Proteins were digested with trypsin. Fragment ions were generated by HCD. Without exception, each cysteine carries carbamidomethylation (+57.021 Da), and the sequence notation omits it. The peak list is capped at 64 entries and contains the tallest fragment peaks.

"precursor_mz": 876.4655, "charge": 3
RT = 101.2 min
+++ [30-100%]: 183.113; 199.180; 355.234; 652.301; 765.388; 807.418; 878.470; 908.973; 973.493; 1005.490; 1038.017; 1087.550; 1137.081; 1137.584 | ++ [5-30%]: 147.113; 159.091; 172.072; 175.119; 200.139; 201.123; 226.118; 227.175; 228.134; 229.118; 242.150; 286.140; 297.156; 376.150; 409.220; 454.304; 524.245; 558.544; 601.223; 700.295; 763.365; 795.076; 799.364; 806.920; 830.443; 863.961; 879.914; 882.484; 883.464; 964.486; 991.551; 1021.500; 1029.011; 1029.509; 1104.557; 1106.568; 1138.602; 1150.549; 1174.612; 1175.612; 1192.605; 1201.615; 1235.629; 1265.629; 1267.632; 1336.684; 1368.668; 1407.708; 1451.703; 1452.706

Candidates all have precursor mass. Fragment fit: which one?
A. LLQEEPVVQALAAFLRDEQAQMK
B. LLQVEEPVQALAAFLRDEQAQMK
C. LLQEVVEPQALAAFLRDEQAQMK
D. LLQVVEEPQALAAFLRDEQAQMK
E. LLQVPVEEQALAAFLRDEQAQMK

D, which is LLQVVEEPQALAAFLRDEQAQMK.

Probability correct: 99%
Annotation:
mz,ion
908.973,y16++
1087.550,y19++
1038.017,y18++
355.234,b3
1137.584,y20++ M+1
199.180,a2
1005.490,y8
1137.081,y20++
973.493,y17++
227.175,b2
454.304,b4
1407.708,y12
242.150,internal LQ
1029.509,y18-NH3++
200.139,internal QV-CO
228.134,internal QV
1336.684,y11
229.118,internal VE
297.156,internal PQA
1175.612,b21++
201.123,internal VE-CO
964.486,y17-H2O++
226.118,internal PQ
1029.011,y18-H2O++
1192.605,y21-NH3++
147.113,y1
1265.629,y10